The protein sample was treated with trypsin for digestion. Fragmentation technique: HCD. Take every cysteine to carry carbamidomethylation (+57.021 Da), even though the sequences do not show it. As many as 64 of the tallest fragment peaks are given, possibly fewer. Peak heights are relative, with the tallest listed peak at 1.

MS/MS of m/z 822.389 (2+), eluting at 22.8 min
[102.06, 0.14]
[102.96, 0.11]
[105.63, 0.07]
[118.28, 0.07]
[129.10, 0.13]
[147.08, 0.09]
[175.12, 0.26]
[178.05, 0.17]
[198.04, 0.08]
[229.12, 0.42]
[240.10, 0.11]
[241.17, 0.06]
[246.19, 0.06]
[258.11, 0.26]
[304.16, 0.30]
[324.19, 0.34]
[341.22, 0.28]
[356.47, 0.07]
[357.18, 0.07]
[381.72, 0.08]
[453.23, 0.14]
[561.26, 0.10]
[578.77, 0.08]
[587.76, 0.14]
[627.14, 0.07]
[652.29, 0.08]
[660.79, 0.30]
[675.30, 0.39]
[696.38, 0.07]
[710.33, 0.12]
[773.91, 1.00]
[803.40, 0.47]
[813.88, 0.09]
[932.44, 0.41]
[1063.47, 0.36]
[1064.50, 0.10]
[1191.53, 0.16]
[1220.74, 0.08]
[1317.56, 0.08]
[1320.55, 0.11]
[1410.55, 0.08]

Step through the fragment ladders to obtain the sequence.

Precursor m/z 822.389, charge 2+, neutral mass 1642.763 Da.

y-ion ladder, read starting at the C-terminus, from H2O plus a proton (19.018):
y1 175.12: +156.10 = R
y2 304.16: +129.04 = E
y4 561.26: +257.10 = a mass that would fit A + W, or C(+57.02) + P, or E + Q
y5 675.30: +114.04 = N
y6 803.40: +128.10 = K
y7 932.44: +129.04 = E
y8 1063.47: +131.03 = M
y9 1191.53: +128.06 = Q
Subtract the last y ion from the whole peptide (MH+): 452.24 = a gap that this step does not resolve

Take a proton (1.007) as the start and read the b series from the N-terminus:
b 324.19: +323.18 = a gap that this step does not resolve
b 453.23: +129.04 = E

Putting the steps together: <gap 323.18>EQMEKN<gap 257.10>ER. This is not a full sequence.

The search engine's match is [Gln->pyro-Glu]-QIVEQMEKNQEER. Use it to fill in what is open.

- [Gln->pyro-Glu]-QIV: calculated 323.185, observed 323.18
- QE: calculated 257.101, observed 257.10
The peptide's calculated mass is 1642.762 Da.

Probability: 99%
Marked peaks:
803.40 y6
229.12 int VE
932.44 y7
675.30 y5
1063.47 y8
324.19 b3
304.16 y2
660.79 y10^2
258.11 int EQ
175.12 y1
1191.53 y9
453.23 b4
102.06 imm(E)
587.76 y9-17^2
710.33 y11^2
240.10 int EQ-18
561.26 y4
813.88 precursor-17^2
652.29 y10-17^2